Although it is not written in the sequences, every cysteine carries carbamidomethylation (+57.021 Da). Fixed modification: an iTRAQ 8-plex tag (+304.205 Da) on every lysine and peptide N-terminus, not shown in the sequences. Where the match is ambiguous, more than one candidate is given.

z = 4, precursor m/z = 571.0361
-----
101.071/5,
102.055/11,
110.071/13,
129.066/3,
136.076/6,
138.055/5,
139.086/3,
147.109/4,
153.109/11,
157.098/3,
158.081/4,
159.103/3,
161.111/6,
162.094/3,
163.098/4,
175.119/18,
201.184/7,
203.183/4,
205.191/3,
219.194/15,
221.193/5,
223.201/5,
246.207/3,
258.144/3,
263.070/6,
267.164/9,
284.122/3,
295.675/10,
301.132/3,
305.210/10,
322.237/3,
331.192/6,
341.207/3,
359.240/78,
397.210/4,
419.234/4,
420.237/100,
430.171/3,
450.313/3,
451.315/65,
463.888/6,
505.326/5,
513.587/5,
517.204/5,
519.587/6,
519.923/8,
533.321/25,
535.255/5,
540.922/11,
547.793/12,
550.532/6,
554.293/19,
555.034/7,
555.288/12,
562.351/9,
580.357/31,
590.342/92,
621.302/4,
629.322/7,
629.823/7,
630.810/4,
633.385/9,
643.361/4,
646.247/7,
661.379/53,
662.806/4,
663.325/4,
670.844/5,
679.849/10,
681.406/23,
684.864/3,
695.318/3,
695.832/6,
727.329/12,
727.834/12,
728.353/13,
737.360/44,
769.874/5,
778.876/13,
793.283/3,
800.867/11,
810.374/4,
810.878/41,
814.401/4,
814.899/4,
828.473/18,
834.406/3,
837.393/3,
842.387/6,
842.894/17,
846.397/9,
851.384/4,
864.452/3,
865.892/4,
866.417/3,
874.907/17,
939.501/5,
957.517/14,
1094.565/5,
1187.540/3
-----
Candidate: DLGAM(+15.99)DTYHEFTEK
Posterior probability: 99%
Theoretical neutral mass: 2280.1194 Da
Error: -1.8 ppm
Bonds covered: 13 of 13
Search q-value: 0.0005
Precursor neutral mass: 2280.115 Da
What each peak is:
internal-GA-CO: 101.071
Imm-E: 102.055
Imm-H: 110.071
internal-GA: 129.066
Imm-Y: 136.076
internal-M(+15.99)D: 263.070
whole tag: 305.210
y3^2: 341.207
b1: 420.237
internal-YHE: 430.171
y1: 451.315
a2: 505.326
internal-DTYH: 517.204
b2: 533.321
y10^3: 540.922
y6^2: 547.793
p-CH4SO^4: 555.034
p-CH4SO^4 iso1: 555.288
a3: 562.351
y2: 580.357
b3: 590.342
y13^3: 621.302
y7^2: 629.322
y7^2 iso1: 629.823
a4: 633.385
b4-H2O: 643.361
b4: 661.379
b9^2: 662.806
y8-H2O^2: 670.844
y8^2: 679.849
y3: 681.406
b10^2: 727.329
b10^2 iso1: 727.834
y9-H2O^2: 728.353
y9^2: 737.360
y10-CH4SO^2: 778.876
b11^2: 800.867
y10^2: 810.878
y11-CH4SO^2: 814.401
y11-CH4SO^2 iso1: 814.899
y4: 828.473
y11-H2O^2: 837.393
b12-H2O^2: 842.387
y11^2: 846.397
b12^2: 851.384
y12-H2O^2: 865.892
y12^2: 874.907
y5-H2O: 939.501
y5: 957.517
y6: 1094.565
b8: 1187.540

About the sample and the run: Organism: Phaeodactylum tricornutum. Conditions of this sample: material: cells. For digestion, trypsin was used. The instrument in this experiment was LTQ Orbitrap Velos.